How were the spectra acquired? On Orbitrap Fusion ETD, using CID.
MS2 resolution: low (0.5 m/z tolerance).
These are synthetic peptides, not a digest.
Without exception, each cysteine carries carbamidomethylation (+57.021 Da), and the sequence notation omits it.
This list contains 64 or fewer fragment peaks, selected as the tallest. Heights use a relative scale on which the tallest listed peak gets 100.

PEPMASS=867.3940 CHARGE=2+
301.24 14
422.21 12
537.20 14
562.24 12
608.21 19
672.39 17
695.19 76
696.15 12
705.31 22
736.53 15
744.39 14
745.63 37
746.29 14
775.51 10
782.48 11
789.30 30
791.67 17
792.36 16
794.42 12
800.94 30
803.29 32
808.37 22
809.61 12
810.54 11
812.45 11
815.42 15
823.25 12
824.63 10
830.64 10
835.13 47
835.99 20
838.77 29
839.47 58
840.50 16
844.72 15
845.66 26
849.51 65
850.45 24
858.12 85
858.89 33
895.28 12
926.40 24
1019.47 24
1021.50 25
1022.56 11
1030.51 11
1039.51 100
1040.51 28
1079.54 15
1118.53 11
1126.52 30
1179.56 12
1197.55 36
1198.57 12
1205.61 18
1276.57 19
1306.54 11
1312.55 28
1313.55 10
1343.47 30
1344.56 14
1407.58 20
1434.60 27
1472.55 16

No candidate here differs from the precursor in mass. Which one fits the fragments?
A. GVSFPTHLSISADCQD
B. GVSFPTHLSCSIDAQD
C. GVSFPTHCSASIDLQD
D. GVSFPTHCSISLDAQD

Choose A, GVSFPTHLSISADCQD. Tally of matched b and y ions: 20 for A, 12 for B, 8 for C and 8 for D.

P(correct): 0.99
Fragment matches: 422.21 is y3; 537.20 is y4; 608.21 is y5; 672.39 is y12++; 695.19 is y6; 696.15 is y6 isotope; 745.63 is y13++; 789.30 is y14++; 800.94 is b15++; 808.37 is y7; 838.77 is y15++; 839.47 is b8; 840.50 is b8 isotope; 858.12 is precursor-H2O++; 895.28 is y8; 926.40 is b9; 1021.50 is b10-H2O; 1022.56 is b10-H2O isotope; 1039.51 is b10; 1040.51 is b10 isotope; 1126.52 is b11; 1179.56 is b12-H2O; 1197.55 is b12; 1198.57 is b12 isotope; 1312.55 is b13; 1313.55 is b13 isotope; 1343.47 is y12; 1344.56 is y12 isotope; 1472.55 is b14 or y13-H2O